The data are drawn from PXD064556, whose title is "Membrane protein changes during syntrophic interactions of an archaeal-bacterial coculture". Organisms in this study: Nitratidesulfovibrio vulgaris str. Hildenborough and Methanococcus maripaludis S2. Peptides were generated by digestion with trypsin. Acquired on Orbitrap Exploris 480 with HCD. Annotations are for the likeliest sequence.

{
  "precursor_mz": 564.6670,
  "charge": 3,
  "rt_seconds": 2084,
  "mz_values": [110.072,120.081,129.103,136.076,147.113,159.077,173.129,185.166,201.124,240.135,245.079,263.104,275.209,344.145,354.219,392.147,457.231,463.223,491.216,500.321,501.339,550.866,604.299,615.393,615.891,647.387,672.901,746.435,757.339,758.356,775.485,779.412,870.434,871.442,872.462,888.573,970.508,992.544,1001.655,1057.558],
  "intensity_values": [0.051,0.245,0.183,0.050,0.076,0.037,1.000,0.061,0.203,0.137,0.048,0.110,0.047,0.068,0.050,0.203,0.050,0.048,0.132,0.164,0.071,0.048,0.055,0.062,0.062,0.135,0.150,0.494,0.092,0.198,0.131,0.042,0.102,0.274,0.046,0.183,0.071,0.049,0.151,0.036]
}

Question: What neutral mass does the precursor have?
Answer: By the relation M = (m/z − 1.00728) × 3, M is 1690.979 Da.

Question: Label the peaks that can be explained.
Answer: a2 at 173.129 | y12(2+) at 746.435 | imm F at 120.081 | b2 at 201.124 | internal FDE at 392.147 | y1-H2O at 129.103 | y7 at 888.573 | y4 at 500.321 | y8 at 1001.655 | y11(2+) at 672.901 | y5 at 647.387 | internal FDEV at 491.216 | y6 at 775.485 | internal FD at 263.104 | y1 at 147.113 | internal DEV at 344.145 | y10(2+)+i at 615.891 | y10(2+) at 615.393 | internal DEVI at 457.231 | internal DE at 245.079 | b4 at 463.223 | y9(2+) at 550.866 | y2 at 275.209

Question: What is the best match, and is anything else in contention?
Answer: SLFDEVILKFPQKK
How sure: high, 99%
Next best: none in contention

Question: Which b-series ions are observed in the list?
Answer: b2 and b4.

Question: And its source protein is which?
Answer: Conserved hypothetical archaeal protein (MMP1025, Q6LYG6, Methanococcus maripaludis), residues 128 to 141.